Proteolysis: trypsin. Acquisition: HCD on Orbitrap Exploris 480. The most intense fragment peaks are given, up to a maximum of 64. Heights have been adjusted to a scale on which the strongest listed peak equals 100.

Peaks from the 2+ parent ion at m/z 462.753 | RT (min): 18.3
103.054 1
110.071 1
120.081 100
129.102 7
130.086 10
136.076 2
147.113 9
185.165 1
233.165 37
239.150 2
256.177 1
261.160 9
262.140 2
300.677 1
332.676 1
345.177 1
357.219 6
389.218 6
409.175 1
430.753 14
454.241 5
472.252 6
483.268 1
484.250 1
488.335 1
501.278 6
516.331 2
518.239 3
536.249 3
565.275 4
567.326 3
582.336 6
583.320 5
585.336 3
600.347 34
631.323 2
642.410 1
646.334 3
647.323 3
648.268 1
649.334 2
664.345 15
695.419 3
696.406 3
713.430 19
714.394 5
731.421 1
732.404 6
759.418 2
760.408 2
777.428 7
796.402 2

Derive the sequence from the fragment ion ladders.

Given a precursor m/z of 462.753 and a charge of 2+, the neutral mass equals 923.491 Da.

With water plus a proton (19.018) as the starting point, the y ladder from the C-terminus reads:
y1 147.113: +128.095 = K
y2 262.140: +115.027 = D
y3 409.175: +147.035 = M(+15.99)
y4 565.275: +156.100 = R
y5 664.345: +99.070 = V
y6 777.428: +113.083 = L/I
Last y ion to whole peptide (MH+): 147.07 = F

Reading from the N-terminal end, the b series starts at a proton (1.007):
b2 261.160: +260.153 = tentatively F + L/I, order unknown
b4 516.331: +255.171 = tentatively R + V, order unknown
How far from the last b ion to MH+ minus water? 390.16 = residues left unassigned

The spectrum matches FLVRM[+15.9949]DK, whose calculated mass is 923.490 Da. These steps cannot tell L from I.

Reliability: high
Matched peaks:
120.081: imm. F
129.102: y1-H2O
130.086: y1-NH3
147.113: y1
233.165: a2
256.177: VR internal
261.160: b2
262.140: y2
300.677: y5-CH4SO^2
332.676: y5^2
345.177: y3-CH4SO
357.219: y6-CH4SO^2
389.218: y6^2
409.175: y3
430.753: precursor-CH4SO^2
454.241: precursor-NH3^2
488.335: a4
501.278: y4-CH4SO
516.331: b4
518.239: VRM[+15.9949]D internal
565.275: y4
600.347: y5-CH4SO
646.334: b5-NH3
647.323: y5-NH3
664.345: y5
713.430: y6-CH4SO
714.394: b6-CH4SO
759.418: y6-H2O
760.408: y6-NH3
777.428: y6